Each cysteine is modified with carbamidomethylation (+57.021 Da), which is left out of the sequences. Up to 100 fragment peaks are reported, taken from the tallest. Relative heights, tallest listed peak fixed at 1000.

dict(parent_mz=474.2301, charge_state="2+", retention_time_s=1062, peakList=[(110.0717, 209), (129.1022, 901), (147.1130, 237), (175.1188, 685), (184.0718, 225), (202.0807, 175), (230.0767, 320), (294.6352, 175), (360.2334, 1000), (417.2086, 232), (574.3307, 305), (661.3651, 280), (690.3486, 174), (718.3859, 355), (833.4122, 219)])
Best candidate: NDGSVGDKR, 0.98
Modified residues: none
Chemical formula: C36H62N14O16
Monoisotopic mass: 946.4468 Da
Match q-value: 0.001
Species: Homo sapiens
Measured neutral mass: 946.446 Da
Order taken from the database: V5-K8
Interpreted peaks: y1 (175.1188), y5 (574.3307), y6 (661.3651), y7 (718.3859), y8 (833.4122), y8++ (417.2086), b2 (230.0767), a2 (202.0807)

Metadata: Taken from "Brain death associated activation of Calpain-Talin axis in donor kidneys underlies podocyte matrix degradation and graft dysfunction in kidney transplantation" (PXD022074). organism=Homo sapiens. The sample: run type: fraction series; material: kidney cortex biopsy, pooled; fraction: gel slice 17. The sample was digested using trypsin. The instrument used was Q Exactive HF.